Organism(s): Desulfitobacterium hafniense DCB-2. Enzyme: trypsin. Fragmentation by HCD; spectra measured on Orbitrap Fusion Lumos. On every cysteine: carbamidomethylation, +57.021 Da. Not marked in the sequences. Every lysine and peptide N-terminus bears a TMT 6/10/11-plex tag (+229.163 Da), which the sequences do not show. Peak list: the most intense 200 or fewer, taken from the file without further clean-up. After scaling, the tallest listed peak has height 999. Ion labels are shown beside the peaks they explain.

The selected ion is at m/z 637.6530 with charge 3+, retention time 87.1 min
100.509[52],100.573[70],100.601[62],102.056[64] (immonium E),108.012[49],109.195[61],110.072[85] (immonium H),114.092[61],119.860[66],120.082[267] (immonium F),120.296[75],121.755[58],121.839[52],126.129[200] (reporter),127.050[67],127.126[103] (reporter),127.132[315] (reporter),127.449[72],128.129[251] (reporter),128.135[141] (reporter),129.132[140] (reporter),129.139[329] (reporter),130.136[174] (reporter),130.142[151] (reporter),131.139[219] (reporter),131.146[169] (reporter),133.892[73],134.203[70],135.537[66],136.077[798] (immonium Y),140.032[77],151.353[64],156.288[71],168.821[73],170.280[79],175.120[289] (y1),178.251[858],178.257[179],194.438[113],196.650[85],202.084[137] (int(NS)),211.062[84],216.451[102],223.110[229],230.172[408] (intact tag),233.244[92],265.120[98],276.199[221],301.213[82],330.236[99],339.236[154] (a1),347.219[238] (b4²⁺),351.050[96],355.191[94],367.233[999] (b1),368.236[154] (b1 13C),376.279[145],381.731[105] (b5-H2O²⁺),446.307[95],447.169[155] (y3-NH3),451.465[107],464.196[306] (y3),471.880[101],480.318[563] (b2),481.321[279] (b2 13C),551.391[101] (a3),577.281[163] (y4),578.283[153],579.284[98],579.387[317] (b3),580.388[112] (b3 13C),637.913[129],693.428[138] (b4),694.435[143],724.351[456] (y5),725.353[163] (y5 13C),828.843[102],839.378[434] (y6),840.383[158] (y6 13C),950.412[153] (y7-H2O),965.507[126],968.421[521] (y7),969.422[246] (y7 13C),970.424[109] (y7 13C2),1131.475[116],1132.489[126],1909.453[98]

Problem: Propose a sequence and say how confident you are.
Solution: HLVNSYEDFLCER
P(correct): 99%

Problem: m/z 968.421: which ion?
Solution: The peak at m/z 968.421 comes from y7, that is, the last 7 residues (EDFLCER), charge 1+.

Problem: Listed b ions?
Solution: b1, b2, b3 and b4.

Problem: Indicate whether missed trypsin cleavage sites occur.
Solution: Zero.